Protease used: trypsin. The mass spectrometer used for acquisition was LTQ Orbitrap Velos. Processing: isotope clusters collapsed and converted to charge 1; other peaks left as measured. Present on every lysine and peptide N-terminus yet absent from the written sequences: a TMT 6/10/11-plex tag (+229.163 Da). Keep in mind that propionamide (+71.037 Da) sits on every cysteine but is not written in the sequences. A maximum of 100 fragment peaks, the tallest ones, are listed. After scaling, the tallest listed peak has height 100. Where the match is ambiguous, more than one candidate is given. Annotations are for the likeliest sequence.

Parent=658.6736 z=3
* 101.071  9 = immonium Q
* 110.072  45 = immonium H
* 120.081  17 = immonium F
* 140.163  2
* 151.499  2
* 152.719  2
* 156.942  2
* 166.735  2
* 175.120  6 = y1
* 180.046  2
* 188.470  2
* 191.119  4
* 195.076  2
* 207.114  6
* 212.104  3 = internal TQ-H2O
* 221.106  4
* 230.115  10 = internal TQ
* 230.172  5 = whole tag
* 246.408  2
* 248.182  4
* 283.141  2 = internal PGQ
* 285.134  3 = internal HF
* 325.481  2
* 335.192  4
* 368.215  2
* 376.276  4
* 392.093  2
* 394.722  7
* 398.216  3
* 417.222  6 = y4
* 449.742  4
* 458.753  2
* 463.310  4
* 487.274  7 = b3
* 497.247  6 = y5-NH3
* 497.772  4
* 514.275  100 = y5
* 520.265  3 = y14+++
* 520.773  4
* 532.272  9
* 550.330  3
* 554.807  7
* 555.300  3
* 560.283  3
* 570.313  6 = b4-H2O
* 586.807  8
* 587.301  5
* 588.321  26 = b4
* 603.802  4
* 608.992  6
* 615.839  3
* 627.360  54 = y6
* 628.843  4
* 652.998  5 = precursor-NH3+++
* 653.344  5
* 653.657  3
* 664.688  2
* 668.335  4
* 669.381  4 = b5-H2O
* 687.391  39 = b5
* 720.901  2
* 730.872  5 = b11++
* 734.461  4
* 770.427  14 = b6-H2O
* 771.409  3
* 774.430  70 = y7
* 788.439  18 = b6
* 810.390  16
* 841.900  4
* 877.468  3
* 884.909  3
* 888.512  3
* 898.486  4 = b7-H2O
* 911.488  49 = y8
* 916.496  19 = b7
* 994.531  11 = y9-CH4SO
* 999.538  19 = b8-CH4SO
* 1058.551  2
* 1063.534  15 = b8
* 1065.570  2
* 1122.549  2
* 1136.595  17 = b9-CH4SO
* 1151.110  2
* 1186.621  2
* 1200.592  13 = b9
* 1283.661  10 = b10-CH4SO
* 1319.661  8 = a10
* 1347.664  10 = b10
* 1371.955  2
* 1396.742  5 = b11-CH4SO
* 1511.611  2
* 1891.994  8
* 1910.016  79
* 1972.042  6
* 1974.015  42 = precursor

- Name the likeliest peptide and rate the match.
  {"DAATVTQM[+15.9949]HFLPGQGR": "99%"}